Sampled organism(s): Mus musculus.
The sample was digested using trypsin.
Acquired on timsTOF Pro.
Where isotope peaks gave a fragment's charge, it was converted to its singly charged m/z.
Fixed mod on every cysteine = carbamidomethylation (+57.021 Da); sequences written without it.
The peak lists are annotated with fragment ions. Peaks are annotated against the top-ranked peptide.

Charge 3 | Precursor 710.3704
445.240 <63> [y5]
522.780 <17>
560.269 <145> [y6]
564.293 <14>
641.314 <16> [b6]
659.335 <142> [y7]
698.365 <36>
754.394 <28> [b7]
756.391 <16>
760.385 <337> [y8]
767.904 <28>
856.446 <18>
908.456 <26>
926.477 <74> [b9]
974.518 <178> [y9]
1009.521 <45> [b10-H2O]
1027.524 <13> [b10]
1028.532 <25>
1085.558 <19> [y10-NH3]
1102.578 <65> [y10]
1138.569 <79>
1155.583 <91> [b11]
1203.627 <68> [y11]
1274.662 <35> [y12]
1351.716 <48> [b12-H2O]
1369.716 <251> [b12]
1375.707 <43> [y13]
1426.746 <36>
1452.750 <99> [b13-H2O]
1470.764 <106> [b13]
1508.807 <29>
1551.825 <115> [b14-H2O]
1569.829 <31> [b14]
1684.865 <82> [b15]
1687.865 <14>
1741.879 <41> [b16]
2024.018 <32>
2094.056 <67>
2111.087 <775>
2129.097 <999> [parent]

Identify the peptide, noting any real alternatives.
MTTVHAITATQK[+86.0368]TVDGPSGK
Confidence: high

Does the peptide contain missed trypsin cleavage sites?
No missed cleavages.